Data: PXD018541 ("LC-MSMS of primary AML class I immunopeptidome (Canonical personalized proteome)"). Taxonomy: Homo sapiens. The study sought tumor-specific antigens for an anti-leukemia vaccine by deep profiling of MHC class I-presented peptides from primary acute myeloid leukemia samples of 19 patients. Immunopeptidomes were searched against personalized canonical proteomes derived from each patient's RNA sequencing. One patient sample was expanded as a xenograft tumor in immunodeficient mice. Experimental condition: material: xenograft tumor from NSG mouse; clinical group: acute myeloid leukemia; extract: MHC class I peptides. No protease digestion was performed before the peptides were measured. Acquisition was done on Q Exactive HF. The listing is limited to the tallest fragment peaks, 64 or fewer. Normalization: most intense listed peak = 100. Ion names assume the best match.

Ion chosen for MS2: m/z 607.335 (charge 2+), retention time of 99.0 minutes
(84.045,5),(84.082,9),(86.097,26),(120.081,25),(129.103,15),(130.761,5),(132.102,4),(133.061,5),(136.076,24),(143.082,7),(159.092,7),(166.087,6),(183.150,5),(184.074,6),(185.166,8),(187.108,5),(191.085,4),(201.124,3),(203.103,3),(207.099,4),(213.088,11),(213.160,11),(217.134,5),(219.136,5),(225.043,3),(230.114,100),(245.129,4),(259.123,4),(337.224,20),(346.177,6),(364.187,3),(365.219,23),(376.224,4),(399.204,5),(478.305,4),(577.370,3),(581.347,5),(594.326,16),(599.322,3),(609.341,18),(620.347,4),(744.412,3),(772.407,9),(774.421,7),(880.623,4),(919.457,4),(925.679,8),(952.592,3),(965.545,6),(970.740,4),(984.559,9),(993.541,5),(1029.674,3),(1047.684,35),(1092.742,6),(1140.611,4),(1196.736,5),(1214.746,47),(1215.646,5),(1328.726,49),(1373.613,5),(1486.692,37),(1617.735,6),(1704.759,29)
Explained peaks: y1 +N at 133.061; y2 +P at 230.114; y6 at 594.326; b2 +LV at 213.160; b3 +Y at 376.224; b5 +PF at 620.347; b7 +PG at 774.421; b9 +PI at 984.559; y2-NH3 at 213.088; a2 at 185.166; internal PGPI at 365.219; internal PFPG at 399.204; internal PFPGPI at 609.341; L/I immonium at 86.097; F immonium at 120.081; Y immonium at 136.076
Best hit: LVYPFPGPIPN
Probability correct: 0.99
Modified residues: none; Elemental formula: C61H88N12O14; Calculated mass: 1212.6543 Da; Protein: Beta-casein (CSN2, P02666); Residues: 73-83; Protein's organism: Bos taurus; Order not fixed by the main ion series: L1-V2, P4-F5, P6-G7, P8-I9